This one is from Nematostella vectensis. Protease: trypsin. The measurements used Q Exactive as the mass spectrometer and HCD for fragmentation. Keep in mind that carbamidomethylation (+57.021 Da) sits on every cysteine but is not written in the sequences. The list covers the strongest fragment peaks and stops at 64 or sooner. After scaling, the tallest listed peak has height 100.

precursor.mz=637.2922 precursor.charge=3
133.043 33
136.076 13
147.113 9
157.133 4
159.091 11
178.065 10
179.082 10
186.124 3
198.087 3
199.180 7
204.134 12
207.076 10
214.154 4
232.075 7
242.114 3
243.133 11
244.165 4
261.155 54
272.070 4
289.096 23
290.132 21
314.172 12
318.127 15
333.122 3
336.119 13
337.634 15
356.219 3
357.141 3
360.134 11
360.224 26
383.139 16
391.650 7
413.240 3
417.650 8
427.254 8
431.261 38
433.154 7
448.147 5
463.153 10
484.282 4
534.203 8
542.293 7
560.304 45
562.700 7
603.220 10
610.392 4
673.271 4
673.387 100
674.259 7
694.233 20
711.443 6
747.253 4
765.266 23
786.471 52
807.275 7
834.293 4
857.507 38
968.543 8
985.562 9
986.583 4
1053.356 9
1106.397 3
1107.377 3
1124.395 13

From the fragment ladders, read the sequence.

At charge 3+, a precursor m/z of 637.2922 gives a neutral mass of 1908.855 Da.

y series from the C-terminal end, starting value H2O + H+ (19.018):
y1 147.113: +128.095 = K
y2 204.134: +57.021 = G
y3 261.155: +57.021 = G
y4 360.224: +99.069 = V
y5 431.261: +71.037 = A
y6 560.304: +129.043 = E
y7 673.387: +113.083 = L/I
y8 786.471: +113.084 = L/I
y9 857.507: +71.036 = A
y10 985.562: +128.055 = Q
Whole peptide (MH+) minus the last y ion: 924.30 = an unassigned stretch

Reading from the N-terminal end, the b series starts at a proton (1.007):
b2 318.127: +317.120 = a mass that would fit M + W
b3 433.154: +115.027 = D
b4 534.203: +101.049 = T
b5 694.233: +160.030 = C(+57.02)
b6 765.266: +71.033 = A
b8 1053.356: +288.090 = a mass that would fit C(+57.02) + Q
b9 1124.395: +71.039 = A

Joining the ladders at b 765.266 and y 985.562: 160.04 = C(+57.02)

Result: (317.120 Da)DTCACQALLEAVGGK, incomplete where a mass is shown. Read L as L or I.

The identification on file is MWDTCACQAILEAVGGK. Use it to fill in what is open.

317.120: MW, 317.120 by calculation
Its calculated mass is 1908.853 Da, and the precursor gives 1908.855.

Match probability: 99%
Marked peaks: y7 = 673.387, y3 = 261.155, y8 = 786.471, y6 = 560.304, y9 = 857.507, y5 = 431.261, immonium C(cam) = 133.043, y4 = 360.224, CQ internal = 289.096, b6 = 765.266, a2 = 290.132, b5 = 694.233, b2 = 318.127, b9 = 1124.395, y2 = 204.134, LEA internal = 314.172, immonium W = 159.091, LE internal = 243.133, ACQ internal = 360.134, y1 = 147.113, y10 = 985.562, b8 = 1053.356, b4 = 534.203, y10-NH3 = 968.543, AILE internal = 427.254, b3 = 433.154, CA internal = 232.075, y6-H2O = 542.293, DTCA internal = 448.147, b6-H2O = 747.253, y10-H2O++ = 484.282, TCA internal = 333.122, y2-H2O = 186.124, ILE internal = 356.219, b9-NH3 = 1107.377, LEAV internal = 413.240